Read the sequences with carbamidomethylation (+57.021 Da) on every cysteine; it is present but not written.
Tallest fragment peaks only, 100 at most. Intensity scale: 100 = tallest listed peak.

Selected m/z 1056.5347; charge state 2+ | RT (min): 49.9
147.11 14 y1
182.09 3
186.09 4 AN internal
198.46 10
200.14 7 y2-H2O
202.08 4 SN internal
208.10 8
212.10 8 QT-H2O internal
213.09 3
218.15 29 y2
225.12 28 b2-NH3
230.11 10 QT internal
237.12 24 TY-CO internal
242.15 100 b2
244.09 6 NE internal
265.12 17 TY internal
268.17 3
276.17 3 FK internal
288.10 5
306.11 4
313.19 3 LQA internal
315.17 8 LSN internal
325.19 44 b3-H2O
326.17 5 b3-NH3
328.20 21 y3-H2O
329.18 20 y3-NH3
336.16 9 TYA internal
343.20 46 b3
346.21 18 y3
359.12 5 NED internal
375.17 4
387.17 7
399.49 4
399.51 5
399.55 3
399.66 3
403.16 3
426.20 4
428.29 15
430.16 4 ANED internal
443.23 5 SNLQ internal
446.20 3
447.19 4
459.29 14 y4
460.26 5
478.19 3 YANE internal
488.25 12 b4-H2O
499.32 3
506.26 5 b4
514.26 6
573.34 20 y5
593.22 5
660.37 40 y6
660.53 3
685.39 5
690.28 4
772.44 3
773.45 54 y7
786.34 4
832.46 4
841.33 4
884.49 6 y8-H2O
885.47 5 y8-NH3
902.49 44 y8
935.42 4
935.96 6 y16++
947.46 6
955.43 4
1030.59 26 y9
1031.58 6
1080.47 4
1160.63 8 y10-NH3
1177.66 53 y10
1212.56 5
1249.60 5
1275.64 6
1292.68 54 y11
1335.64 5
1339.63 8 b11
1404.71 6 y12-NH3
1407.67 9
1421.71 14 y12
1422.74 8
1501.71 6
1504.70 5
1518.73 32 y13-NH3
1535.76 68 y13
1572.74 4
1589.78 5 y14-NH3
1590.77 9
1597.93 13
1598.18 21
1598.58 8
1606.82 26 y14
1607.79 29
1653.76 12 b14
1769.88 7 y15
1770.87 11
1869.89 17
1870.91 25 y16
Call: LQTYANEDFKELSNLQAK
Estimated confidence: confident
Formula: C93H146N24O32
Theoretical neutral mass: 2111.0535 Da
Explained intensity: 75%
Cleavages seen: 16 of 17
From protein: Spectrin alpha chain (A0A5K4F8H0)
Position in protein: 66-83
Taxon: Schistosoma mansoni
Measured neutral mass: 2111.055 Da
Probable co-eluting peptide: SMSVVSNASCTTNCLAPLAK (2+), giving b3 306.11, y4 428.29, y5 499.32, y7 772.44, y12 1335.64

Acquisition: The sample was prepared from Schistosoma mansoni. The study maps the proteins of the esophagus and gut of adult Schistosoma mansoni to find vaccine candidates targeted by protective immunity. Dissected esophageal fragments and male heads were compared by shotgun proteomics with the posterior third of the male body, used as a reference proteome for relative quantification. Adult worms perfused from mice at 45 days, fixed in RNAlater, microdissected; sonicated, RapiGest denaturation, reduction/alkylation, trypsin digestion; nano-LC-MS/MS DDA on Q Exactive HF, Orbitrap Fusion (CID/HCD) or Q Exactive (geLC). Digestion of the proteins employed trypsin.